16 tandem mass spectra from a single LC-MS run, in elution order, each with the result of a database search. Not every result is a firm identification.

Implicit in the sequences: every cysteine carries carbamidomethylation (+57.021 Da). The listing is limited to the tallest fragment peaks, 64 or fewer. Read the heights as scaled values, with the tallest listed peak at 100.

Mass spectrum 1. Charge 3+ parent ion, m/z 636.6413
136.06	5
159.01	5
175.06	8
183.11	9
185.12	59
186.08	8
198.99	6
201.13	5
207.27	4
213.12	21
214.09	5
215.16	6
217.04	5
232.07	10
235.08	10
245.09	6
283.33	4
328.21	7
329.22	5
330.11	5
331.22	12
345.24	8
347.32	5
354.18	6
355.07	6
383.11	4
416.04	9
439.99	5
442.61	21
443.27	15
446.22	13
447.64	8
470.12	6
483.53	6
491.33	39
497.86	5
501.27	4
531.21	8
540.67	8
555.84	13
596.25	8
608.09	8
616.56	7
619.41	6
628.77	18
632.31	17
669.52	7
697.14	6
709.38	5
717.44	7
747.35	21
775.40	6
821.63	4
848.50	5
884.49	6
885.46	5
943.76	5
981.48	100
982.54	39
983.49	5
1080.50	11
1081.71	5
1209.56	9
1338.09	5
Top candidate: LVDENGAEVPHDGETIGR (confident)
Precursor mass error: -0.0 ppm; Share of listed intensity explained: 58%; Precursor neutral mass: 1906.902 Da; Residues the ladder does not order: L1-V2, D3-N5, G6-A7, G13-E14
What each peak is:
175.06,y1
185.12,a2
213.12,b2
232.07,y2
345.24,y3
442.61,y8^2
446.22,y4
491.33,y9^2
540.67,y10^2
596.25,y11-H2O^2
632.31,y6
669.52,y13^2
747.35,y7
848.50,y16^2
884.49,y8
981.48,y9
982.54,y9 M+1
1080.50,y10
1209.56,y11

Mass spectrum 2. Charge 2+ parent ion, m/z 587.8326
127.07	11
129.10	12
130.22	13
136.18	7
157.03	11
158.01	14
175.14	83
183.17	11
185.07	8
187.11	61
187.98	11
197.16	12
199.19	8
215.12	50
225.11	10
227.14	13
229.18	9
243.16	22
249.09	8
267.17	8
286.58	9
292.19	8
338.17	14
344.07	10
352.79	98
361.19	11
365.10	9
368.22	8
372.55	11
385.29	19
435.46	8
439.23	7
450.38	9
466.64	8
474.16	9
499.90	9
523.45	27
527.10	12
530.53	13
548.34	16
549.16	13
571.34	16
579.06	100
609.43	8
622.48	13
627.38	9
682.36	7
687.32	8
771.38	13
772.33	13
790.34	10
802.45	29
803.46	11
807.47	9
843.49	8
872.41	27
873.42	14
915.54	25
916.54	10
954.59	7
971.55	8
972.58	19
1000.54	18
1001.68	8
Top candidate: ELIDRYPLR (confident)
Precursor mass error: +0.0 ppm; Share of listed intensity explained: 58%; Precursor neutral mass: 1173.651 Da; Residues the ladder does not order: I3-D4, P7-L8
What each peak is:
136.18,Y immonium
157.03,y1-H2O
175.14,y1
215.12,a2
225.11,b2-H2O
243.16,b2
338.17,b3-H2O
352.79,y5^2
368.22,y3-NH3
385.29,y3
466.64,y7^2
523.45,y8^2
548.34,y4
579.06,prec-H2O^2
609.43,b5-H2O
627.38,b5
772.33,b6-H2O
790.34,b6
802.45,y6-NH3
803.46,y6-NH3 M+1
915.54,y7-NH3
916.54,y7-NH3 M+1
972.58,a8
1000.54,b8
1001.68,b8 M+1

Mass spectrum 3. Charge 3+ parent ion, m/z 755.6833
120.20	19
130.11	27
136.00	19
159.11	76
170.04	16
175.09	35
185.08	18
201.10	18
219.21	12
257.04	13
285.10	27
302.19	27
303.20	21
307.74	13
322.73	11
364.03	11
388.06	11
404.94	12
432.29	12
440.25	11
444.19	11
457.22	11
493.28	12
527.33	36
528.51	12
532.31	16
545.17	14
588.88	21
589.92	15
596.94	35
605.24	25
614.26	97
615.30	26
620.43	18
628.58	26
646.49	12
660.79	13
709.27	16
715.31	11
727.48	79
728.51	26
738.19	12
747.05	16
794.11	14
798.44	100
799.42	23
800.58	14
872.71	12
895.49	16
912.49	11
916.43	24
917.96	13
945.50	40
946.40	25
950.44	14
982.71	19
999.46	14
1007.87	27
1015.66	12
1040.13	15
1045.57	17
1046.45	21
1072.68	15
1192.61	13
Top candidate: WDISREEM[Oxidation]EQFALSSHQR (confident)
Precursor mass error: +0.0 ppm; Share of listed intensity explained: 58%; Precursor neutral mass: 2264.028 Da; Residues the ladder does not order: I3-E7
What each peak is:
120.20,F immonium
159.11,W immonium
175.09,y1
302.19,b2
303.20,y2
307.74,y5^2
440.25,y3
527.33,y4
528.51,y4 M+1
532.31,b8^2
596.94,b9^2
614.26,y5
615.30,y5 M+1
660.79,b10^2
727.48,y6
728.51,y6 M+1
798.44,y7
799.42,y7 M+1
916.43,b7
945.50,y8
946.40,y8 M+1
982.71,y16^2
1040.13,y17^2
1046.45,b8-NH3 or b17^2
1192.61,b9

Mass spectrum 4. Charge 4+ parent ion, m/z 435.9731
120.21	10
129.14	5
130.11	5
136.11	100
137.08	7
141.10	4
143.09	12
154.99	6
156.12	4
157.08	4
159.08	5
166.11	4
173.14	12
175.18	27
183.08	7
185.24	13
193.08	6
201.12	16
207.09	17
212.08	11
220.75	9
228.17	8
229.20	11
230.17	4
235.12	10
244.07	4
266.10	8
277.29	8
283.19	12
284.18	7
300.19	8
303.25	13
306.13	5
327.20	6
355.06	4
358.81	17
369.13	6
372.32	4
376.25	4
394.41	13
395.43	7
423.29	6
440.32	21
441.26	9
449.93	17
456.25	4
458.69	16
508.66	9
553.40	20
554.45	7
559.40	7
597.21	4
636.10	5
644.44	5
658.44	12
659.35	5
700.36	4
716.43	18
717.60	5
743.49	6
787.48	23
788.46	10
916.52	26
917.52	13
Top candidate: AAYFDGTVEAYLHKR (confident)
Precursor mass error: +0.1 ppm; Share of listed intensity explained: 58%; Precursor neutral mass: 1739.863 Da; Residues the ladder does not order: F4-T7
What each peak is:
120.21,F immonium
136.11,Y immonium
143.09,b2
175.18,y1
220.75,y3^2
277.29,y4^2
303.25,y2
306.13,b3
358.81,y5^2
394.41,y6^2
423.29,y3-NH3
440.32,y3
449.93,y7-H2O^2
458.69,y7^2
508.66,y8^2
553.40,y4
554.45,y4 M+1
716.43,y5
717.60,y5 M+1
787.48,y6
788.46,y6 M+1
916.52,y7
917.52,y7 M+1

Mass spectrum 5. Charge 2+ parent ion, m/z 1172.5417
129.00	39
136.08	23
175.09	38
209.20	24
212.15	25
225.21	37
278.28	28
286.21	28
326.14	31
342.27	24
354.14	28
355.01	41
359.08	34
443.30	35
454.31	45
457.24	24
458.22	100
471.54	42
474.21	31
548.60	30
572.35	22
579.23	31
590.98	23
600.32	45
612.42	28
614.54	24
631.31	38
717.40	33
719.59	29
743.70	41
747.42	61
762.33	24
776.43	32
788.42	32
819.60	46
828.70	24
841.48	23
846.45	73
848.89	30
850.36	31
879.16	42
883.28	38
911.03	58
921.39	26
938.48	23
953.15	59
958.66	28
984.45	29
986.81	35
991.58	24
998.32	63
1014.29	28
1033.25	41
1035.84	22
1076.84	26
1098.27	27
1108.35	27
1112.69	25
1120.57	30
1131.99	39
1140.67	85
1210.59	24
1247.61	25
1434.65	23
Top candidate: KGGEVEFVSADQVDYM[Oxidation]DVSPR (confident)
Precursor mass error: -0.0 ppm; Share of listed intensity explained: 30%; Precursor neutral mass: 2343.069 Da; Residues the ladder does not order: G2-E4, V5-E6, S9-Q12, Y15-D17, S19-P20
What each peak is:
136.08,Y immonium
175.09,y1
225.21,b3-H2O
342.27,y3-NH3
354.14,b4-H2O
359.08,y3
458.22,y4
572.35,a6
600.32,b6
747.42,b7
846.45,b8
883.28,y7
986.81,y17^2
998.32,y8
1108.35,y20^2
1247.61,b12

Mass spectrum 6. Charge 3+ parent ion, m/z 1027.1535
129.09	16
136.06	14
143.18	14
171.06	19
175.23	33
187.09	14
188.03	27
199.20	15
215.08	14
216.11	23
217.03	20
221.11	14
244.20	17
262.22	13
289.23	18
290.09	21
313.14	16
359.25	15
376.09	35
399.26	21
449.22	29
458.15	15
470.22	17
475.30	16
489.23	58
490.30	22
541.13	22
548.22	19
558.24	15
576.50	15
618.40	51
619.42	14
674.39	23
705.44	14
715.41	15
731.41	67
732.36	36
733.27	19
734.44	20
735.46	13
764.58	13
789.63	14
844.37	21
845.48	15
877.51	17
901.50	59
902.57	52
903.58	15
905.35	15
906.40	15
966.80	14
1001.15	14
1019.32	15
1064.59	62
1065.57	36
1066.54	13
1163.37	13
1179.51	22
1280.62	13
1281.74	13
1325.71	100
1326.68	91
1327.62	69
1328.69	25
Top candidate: CLYDAEIAQIQTHASETSVILSMDNNR (tentative) / SLTDMWLRVYQDQYTLMDTPAVM[Oxidation]SAK (doubtful)
The evidence is split between these peptides.
Precursor neutral mass: 3078.439 Da
What each peak is, assuming the first:
136.06,Y immonium
175.23,y1
289.23,y2
966.80,b17^2
1001.15,b18-H2O^2
1064.59,b9
1065.57,b9 M+1

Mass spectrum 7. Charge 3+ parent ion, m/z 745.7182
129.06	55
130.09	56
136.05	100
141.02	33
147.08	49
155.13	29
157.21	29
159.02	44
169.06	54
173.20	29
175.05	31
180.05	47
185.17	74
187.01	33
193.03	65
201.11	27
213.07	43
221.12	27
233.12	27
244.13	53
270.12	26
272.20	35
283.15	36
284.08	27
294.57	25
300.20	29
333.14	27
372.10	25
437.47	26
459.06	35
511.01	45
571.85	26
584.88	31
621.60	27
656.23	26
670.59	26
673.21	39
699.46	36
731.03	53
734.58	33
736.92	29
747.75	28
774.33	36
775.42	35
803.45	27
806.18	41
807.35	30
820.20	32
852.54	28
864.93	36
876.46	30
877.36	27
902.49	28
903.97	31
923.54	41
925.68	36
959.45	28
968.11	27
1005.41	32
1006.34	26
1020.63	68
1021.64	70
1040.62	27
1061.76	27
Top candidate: GADPVM[Oxidation]M[Oxidation]LTGPIPATEYALKK (fairly confident)
Precursor mass error: +0.0 ppm; Share of listed intensity explained: 19%; Precursor neutral mass: 2234.133 Da; Residues the ladder does not order: G1-A2, P4-G10, P11-I12, T15-K20
What each peak is:
129.06,b2
136.05,Y immonium
147.08,y1
244.13,b3
852.54,y7
923.54,y8
1005.41,b10
1006.34,b10 M+1
1020.63,y9

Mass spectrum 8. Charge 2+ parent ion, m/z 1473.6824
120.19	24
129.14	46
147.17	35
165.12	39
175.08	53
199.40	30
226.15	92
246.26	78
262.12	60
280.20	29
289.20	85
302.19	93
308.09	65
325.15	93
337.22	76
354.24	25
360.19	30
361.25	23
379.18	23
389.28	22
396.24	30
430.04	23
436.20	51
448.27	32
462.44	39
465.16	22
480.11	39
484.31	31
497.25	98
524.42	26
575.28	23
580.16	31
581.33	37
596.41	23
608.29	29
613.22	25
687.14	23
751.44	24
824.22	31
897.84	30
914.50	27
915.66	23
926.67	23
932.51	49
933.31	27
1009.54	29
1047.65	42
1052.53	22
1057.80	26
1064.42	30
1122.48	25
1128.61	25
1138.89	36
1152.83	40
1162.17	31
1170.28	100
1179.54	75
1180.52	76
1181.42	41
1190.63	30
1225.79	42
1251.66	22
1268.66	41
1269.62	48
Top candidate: ATFCQPQVASFGLTEEQARDEGYDVK (fairly confident)
Precursor mass error: +0.0 ppm; Share of listed intensity explained: 30%; Precursor neutral mass: 2945.350 Da; Residues the ladder does not order: A1-C4, P6-Q7, A9-E16, A18-E21, Y23-D24
What each peak is:
120.19,F immonium
129.14,y1-H2O
147.17,y1
246.26,y2
302.19,b3-H2O
480.11,b4
524.42,y4
581.33,y5
608.29,b5
687.14,b6-H2O
914.50,b8-H2O
932.51,b8
933.31,b8 M+1
1052.53,y9
1057.80,y19^2
1170.28,y21^2
1180.52,y10
1181.42,y10 M+1

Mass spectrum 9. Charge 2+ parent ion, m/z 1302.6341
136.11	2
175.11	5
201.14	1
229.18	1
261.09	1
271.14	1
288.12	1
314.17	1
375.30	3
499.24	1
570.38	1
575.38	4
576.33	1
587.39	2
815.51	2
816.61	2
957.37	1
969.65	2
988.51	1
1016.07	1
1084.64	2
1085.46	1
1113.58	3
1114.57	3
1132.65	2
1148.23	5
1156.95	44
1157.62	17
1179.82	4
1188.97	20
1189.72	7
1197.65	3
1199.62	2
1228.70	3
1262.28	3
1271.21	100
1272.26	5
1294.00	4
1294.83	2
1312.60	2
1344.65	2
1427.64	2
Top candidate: IDAPYVRPGLDDDAM[Oxidation]AALEAESLR (fairly confident)
Precursor mass error: -0.0 ppm; Share of listed intensity explained: 17%; Precursor neutral mass: 2603.254 Da; Residues the ladder does not order: I1-D2, A3-R7, P8-G9, L10-D11, D12-E19, A20-E21, S22-L23
What each peak is:
136.11,Y immonium
175.11,y1
201.14,a2
229.18,b2
375.30,y3
575.38,y5
576.33,y5 M+1
815.51,b7
969.65,b9
1188.97,y22^2
1197.65,b11

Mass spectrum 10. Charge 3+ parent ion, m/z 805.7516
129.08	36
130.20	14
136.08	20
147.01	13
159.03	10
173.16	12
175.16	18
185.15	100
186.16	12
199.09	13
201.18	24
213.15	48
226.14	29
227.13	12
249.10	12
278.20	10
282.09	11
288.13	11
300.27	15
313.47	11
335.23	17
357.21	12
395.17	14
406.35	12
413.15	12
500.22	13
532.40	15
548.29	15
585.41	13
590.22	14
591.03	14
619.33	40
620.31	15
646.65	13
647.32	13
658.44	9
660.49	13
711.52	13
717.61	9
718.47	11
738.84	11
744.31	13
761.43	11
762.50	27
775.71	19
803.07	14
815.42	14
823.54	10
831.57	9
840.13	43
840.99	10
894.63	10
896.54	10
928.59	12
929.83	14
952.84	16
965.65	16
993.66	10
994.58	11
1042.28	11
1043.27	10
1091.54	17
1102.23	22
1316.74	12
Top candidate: VIVTVGELHGEDIDNYLNVTSK (fairly confident)
Precursor mass error: +0.0 ppm; Share of listed intensity explained: 32%; Precursor neutral mass: 2414.233 Da; Residues the ladder does not order: V1-I2, V3-T4, G6-L8, H9-L17, N18-V19
What each peak is:
129.08,y1-H2O
136.08,Y immonium
147.01,y1
185.15,a2
213.15,b2
335.23,y3
395.17,b4-H2O
413.15,b4
548.29,y5
803.07,y14^2
952.84,y17^2
1091.54,b20^2
1102.23,y20^2

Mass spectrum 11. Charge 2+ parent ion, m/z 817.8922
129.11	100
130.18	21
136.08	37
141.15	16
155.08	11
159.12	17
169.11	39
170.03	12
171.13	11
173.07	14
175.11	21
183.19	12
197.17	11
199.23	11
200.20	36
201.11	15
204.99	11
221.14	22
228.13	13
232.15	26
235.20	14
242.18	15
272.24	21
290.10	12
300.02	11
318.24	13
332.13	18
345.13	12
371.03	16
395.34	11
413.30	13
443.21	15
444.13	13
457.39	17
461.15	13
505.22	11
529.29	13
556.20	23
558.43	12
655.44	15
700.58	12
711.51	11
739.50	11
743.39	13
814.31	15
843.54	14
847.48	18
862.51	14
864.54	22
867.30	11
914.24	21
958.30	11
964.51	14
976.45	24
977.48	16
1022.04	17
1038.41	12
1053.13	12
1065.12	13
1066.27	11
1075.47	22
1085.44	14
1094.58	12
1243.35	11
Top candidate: FGIELVECTEYFK (fairly confident)
Precursor mass error: +0.0 ppm; Share of listed intensity explained: 25%; Precursor neutral mass: 1633.770 Da; Residues the ladder does not order: F1-G2, E4-L5, C8-E10, Y11-K13
What each peak is:
129.11,y1-H2O
136.08,Y immonium
204.99,b2
290.10,a3
318.24,b3
457.39,y3
847.48,y6
976.45,y7
977.48,y7 M+1
1075.47,y8

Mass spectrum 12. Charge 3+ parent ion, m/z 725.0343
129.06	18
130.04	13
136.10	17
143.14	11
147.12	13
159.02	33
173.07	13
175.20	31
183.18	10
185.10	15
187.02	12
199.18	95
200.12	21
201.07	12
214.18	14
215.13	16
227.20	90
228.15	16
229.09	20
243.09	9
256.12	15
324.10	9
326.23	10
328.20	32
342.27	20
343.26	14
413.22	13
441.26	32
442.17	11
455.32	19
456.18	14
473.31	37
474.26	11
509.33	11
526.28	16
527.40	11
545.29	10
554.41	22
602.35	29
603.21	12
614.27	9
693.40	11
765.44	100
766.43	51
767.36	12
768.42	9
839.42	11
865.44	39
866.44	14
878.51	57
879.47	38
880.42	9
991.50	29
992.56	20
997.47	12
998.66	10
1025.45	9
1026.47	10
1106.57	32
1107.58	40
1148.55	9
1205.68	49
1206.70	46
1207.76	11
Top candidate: IDVVVNNAGGSPYVPASEASAR (fairly confident)
Precursor mass error: -0.0 ppm; Share of listed intensity explained: 12%; Precursor neutral mass: 2172.081 Da; Residues the ladder does not order: I1-D2, N6-S11, P12-V14, P15-A21
What each peak is:
136.10,Y immonium
175.20,y1
229.09,b2
328.20,b3
526.28,b5
602.35,y6-H2O
603.21,y6-H2O M+1
693.40,b14^2
1026.47,b11

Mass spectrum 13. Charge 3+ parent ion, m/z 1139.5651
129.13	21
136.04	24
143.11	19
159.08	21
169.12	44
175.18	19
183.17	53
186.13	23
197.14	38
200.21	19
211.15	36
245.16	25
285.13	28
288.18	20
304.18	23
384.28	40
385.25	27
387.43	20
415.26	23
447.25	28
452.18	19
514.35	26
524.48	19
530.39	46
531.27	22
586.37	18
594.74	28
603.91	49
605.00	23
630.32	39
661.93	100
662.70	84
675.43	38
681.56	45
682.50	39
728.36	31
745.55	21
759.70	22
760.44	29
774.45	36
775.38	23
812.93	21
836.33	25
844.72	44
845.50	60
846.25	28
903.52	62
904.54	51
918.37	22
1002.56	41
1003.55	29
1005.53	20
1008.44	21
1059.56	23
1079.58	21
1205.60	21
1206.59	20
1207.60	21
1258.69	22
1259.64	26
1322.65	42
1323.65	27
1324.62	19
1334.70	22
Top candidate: RFQNEVEVGM[Oxidation]VGINVPIPVPM[Oxidation]AYYSFGGWK (fairly confident)
Precursor mass error: +0.0 ppm; Share of listed intensity explained: 41%; Precursor neutral mass: 3415.673 Da; Residues the ladder does not order: R1-F2, Q3-E5, V11-V19, P20-A22, S25-F26, G27-K30
What each peak is:
129.13,a1 or y1-H2O
136.04,Y immonium
159.08,W immonium
304.18,b2
415.26,b3-NH3
447.25,y4
530.39,b9^2
603.91,b10^2
661.93,y11^2
675.43,b5
681.56,y6
774.45,b6
775.38,b6 M+1
844.72,b15^2 or y7
903.52,b7
1002.56,b8
1003.55,b8 M+1
1059.56,b9
1205.60,b22^2
1207.60,y10-H2O
1322.65,y11
1323.65,y11 M+1
1334.70,a12

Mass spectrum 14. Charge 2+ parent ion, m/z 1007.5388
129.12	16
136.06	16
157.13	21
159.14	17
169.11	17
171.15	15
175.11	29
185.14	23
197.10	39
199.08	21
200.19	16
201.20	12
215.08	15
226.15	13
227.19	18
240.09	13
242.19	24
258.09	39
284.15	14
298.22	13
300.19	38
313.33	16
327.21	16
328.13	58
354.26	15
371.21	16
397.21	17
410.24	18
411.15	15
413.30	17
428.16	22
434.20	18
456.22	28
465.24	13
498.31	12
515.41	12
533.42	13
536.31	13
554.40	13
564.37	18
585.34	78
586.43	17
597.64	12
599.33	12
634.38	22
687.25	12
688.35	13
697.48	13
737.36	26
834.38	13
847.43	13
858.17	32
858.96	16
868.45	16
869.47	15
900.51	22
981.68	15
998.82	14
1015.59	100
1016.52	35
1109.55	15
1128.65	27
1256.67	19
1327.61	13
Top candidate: [Acetyl]-TAIQESTLLPNGLTVDTAK (confident)
Precursor mass error: +0.0 ppm; Share of listed intensity explained: 41%; Precursor neutral mass: 2013.063 Da; Residues the ladder does not order: T1-A2, S6-L8, P10-L13, D16-K19
What each peak is:
129.12,y1-H2O
197.10,b2-H2O
215.08,b2
300.19,a3
328.13,b3
434.20,y4
456.22,b4
533.42,y5
585.34,b5
586.43,b5 M+1
634.38,y6
868.45,b8-H2O
900.51,y9-H2O or y17^2
998.82,prec-H2O^2
1015.59,y10
1016.52,y10 M+1
1128.65,y11

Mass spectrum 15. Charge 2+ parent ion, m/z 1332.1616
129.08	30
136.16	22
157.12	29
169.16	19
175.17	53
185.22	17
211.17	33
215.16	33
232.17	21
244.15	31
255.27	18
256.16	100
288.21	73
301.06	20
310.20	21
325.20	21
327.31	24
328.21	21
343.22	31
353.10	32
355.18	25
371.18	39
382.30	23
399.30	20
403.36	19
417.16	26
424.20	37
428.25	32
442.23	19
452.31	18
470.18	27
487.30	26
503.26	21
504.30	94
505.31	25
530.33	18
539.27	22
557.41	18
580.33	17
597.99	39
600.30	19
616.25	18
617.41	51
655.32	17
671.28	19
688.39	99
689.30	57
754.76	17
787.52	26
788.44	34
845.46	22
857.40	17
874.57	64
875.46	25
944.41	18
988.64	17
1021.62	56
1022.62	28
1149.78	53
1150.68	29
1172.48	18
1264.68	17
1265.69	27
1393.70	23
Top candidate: VGVVDQGSDSVEVQDQFSVALSELR (confident)
Precursor mass error: +0.0 ppm; Share of listed intensity explained: 60%; Precursor neutral mass: 2662.309 Da; Residues the ladder does not order: V1-G2, Q6-G7, S8-D9, V11-E12, V13-Q14
What each peak is:
129.08,a2
157.12,b2
175.17,y1
256.16,b3
288.21,y2
327.31,a4
355.18,b4
399.30,y3-H2O
417.16,y3
442.23,a5
452.31,b5-H2O
470.18,b5
487.30,y4-NH3
504.30,y4
505.31,y4 M+1
580.33,b6-H2O
600.30,y5-NH3
617.41,y5
655.32,b7
688.39,y6
689.30,y6 M+1
787.52,y7
857.40,b9
874.57,y8
875.46,y8 M+1
944.41,b10
1021.62,y9
1022.62,y9 M+1
1149.78,y10
1150.68,y10 M+1
1172.48,b12
1264.68,y11

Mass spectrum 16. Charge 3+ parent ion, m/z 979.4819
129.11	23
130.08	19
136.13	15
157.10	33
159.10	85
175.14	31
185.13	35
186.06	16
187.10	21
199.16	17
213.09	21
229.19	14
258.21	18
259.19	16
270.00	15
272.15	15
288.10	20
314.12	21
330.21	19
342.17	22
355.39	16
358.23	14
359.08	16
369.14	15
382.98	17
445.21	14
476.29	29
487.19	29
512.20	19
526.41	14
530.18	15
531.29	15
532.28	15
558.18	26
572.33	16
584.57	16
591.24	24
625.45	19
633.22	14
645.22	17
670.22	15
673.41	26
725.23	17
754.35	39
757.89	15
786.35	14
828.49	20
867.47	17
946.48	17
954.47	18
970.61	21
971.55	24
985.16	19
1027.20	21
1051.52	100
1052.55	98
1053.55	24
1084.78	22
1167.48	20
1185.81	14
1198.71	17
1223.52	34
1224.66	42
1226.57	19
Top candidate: AIESELGPDGVGAFLAWGDPSLYDSTLR (fairly confident)
Precursor mass error: -0.0 ppm; Share of listed intensity explained: 36%; Precursor neutral mass: 2935.424 Da; Residues the ladder does not order: A1-I2, S4-E5, L6-W17, G18-D19, S25-T26
What each peak is:
136.13,Y immonium
157.10,a2 or y1-H2O
159.10,W immonium
175.14,y1
185.13,b2
288.10,y2
314.12,b3
476.29,y4
512.20,b5-H2O
526.41,y9^2
530.18,b5
591.24,y5
754.35,y6
867.47,y7
954.47,y8
1051.52,y9
1223.52,y11

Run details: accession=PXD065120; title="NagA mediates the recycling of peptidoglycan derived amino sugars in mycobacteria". The sample is from Mycolicibacterium smegmatis. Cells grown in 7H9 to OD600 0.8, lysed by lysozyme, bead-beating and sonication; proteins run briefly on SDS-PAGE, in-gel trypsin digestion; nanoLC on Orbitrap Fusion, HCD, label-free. Conditions of this sample: material: whole cells; medium: Middlebrook 7H9; time: mid-exponential phase (OD600 0.8); genotype: nagA deletion mutant. Cleavage enzyme: trypsin. Instrument | Orbitrap Fusion. MS2 resolution: low (0.5 m/z tolerance).